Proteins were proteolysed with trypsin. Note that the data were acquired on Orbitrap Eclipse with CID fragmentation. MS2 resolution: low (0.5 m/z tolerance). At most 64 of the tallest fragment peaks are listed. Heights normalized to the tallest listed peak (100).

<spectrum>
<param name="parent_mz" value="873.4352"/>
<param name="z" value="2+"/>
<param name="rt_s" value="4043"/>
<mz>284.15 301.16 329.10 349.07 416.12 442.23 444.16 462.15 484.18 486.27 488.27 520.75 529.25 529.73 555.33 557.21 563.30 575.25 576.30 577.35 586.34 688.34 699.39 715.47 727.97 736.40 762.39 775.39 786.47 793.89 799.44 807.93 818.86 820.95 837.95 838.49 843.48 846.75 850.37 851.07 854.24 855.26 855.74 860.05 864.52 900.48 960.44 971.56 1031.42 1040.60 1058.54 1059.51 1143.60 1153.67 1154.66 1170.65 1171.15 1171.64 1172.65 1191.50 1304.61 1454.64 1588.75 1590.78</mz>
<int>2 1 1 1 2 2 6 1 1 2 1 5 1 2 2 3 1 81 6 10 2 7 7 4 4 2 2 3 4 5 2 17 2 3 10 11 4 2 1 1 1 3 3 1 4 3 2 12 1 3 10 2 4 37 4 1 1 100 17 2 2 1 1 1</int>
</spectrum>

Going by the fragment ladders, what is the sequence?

The precursor, m/z 873.4352 with charge state 2+, has neutral mass 1744.856 Da.

Take water plus a proton (19.018) as the start and read the y series from the C-terminus:
y(n) 575.25: +556.23 = a gap (residues unknown)
y(n) 688.34: +113.09 = L/I
y(n) 775.39: +87.05 = S
y(n) 1191.50: +416.11 = a gap (residues unknown)
Going from the last y ion to the whole peptide (MH+): 554.36 = a gap, perhaps H + L/I, or S + Y, after taking off the terminal +304.21

Reading from the N-terminal end, the b series starts at a proton (1.007):
b1 442.23: +441.22 = H with the terminal +304.21
b2 555.33: +113.10 = L/I
b3 715.47: +160.14 = C(+57.02)
b4 786.47: +71.00 = A
b5 843.48: +57.01 = G
b6 900.48: +57.00 = G
b7 971.56: +71.08 = A
b8 1058.54: +86.98 = S
b9 1171.64: +113.10 = L/I
Remainder from the last b ion to MH+ minus water: 556.21 = a gap (residues unknown)

Result: [+304.2071]-HLC[+57.0215]AGGASL{556.23}, incomplete where a mass is shown. I and L are not distinguished.

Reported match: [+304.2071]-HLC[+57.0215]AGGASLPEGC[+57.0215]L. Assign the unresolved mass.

PEGC[+57.0215]L weighs 556.232, for the gap of 556.23.
The whole peptide comes to 1744.856 Da, against 1744.856 measured.

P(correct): 99%
Explained peaks: 442.23 -> b1, 486.27 -> b7²⁺, 555.33 -> b2, 557.21 -> y5-H2O, 575.25 -> y5, 576.30 -> y5 iso1, 577.35 -> b9-H2O²⁺, 586.34 -> b9²⁺, 688.34 -> y6, 699.39 -> b11²⁺, 715.47 -> b3, 727.97 -> b12²⁺, 775.39 -> y7, 786.47 -> b4, 807.93 -> b13²⁺, 843.48 -> b5, 864.52 -> precursor-H2O²⁺, 900.48 -> b6, 971.56 -> b7, 1040.60 -> b8-H2O, 1058.54 -> b8, 1059.51 -> b8 iso1, 1143.60 -> a9, 1153.67 -> b9-H2O, 1171.64 -> b9, 1172.65 -> b9 iso1, 1191.50 -> y12